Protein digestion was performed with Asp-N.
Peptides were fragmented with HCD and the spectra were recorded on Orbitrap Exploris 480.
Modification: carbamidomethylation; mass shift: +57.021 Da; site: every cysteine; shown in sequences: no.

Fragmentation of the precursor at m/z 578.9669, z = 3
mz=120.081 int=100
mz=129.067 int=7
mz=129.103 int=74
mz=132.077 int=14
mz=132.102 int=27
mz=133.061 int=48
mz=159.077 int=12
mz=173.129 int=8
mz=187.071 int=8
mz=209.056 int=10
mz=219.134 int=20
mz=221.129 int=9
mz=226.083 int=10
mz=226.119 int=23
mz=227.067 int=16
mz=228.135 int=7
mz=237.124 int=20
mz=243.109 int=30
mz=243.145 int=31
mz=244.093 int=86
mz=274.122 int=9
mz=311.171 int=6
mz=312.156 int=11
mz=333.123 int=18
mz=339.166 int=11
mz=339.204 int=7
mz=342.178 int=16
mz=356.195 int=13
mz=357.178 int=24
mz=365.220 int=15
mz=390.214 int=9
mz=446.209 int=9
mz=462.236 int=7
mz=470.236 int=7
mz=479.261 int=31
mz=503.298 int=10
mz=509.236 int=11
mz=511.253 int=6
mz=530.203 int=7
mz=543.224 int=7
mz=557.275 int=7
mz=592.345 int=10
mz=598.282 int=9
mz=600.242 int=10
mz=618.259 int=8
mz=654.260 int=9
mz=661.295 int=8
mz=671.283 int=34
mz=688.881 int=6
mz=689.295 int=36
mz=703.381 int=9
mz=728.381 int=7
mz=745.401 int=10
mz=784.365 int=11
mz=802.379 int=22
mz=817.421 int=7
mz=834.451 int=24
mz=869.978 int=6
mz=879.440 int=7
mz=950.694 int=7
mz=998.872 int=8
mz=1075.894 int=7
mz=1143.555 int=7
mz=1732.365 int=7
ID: DQLCTALVNQLNKFA (confidence 99%)
Modifications: only the fixed ones | Elemental formula: C75H123N21O24S | Theoretical neutral mass: 1733.8771 Da | Precursor error: +1.0 ppm | Explained intensity: 62% | Bonds covered: 10 of 14 | Neutral mass: 1733.879 Da
Peak labels: 120.081 is F immonium | 244.093 is b2 | 689.295 is b6 | 671.283 is b6-H2O | 479.261 is y4 | 243.145 is internal-NK | 243.109 is internal-NQ | 357.178 is b3 | 834.451 is y7 | 802.379 is b7 | 237.124 is y2 | 333.123 is internal-CTA | 227.067 is b2-NH3 | 342.178 is internal-VNQ | 365.220 is y3 | 356.195 is internal-NQL | 784.365 is b7-H2O | 339.166 is b3-H2O | 600.242 is b5-H2O | 226.083 is b2-H2O | 503.298 is internal-LNKF | 592.345 is y5 | 390.214 is internal-NKF | 274.122 is internal-LC | 446.209 is internal-LCTA | 703.381 is y6-NH3 | 618.259 is b5 | 661.295 is a6 | 1143.555 is b10 | 228.135 is internal-LN | 817.421 is y7-NH3 | 470.236 is internal-NQLN | 462.236 is y4-NH3